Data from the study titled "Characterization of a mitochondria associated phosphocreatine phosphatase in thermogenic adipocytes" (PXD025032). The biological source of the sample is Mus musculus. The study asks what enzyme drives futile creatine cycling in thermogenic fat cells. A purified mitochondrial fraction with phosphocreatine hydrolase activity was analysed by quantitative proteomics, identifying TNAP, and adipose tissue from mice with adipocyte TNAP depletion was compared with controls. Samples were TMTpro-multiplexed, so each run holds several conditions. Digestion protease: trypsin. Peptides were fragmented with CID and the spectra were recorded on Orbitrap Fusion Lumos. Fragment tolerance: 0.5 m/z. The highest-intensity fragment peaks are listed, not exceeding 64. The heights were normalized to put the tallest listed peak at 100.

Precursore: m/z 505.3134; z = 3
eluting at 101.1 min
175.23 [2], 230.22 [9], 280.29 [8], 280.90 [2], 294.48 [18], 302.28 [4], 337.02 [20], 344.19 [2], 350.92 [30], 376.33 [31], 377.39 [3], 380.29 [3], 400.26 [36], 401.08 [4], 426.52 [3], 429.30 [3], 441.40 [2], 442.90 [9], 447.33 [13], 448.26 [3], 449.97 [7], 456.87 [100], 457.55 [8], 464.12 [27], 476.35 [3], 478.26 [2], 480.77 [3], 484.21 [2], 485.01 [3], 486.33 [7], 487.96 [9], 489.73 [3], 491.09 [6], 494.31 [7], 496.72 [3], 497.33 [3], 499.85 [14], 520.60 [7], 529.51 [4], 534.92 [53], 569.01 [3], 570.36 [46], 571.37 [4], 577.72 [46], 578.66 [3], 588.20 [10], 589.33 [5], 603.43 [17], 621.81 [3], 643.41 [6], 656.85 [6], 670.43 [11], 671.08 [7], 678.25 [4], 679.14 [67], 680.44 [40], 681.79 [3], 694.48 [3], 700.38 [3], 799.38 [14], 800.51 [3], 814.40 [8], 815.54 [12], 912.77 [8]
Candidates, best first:
- (+229.16)-K(+229.16)LPELNWR: 90%
Mods: a TMT 6/10/11-plex tag on the N-terminus and a TMT 6/10/11-plex tag on K1 | Theoretical neutral mass: 1512.9182 Da | Precursor mass error: +0.1 ppm | Share of listed intensity explained: 19% | Protein match: Glycerol-3-phosphate acyltransferase 1, mitochondrial (Gpam, Q61586) | Protein's organism: Mus musculus | Observed mass: 1512.918 Da | Order not shown by the fragments: K1-L2, P3-E4, L5-N6
Peak assignments: 175.23 is y_1, 294.48 is b_1(2+) or y_4(2+), 344.19 is y_2-NH3, 350.92 is b_2(2+), 464.12 is b_4(2+) or y_7(2+), 577.72 is b_6(2+), 588.20 is y_4, 670.43 is b_7(2+), 814.40 is y_6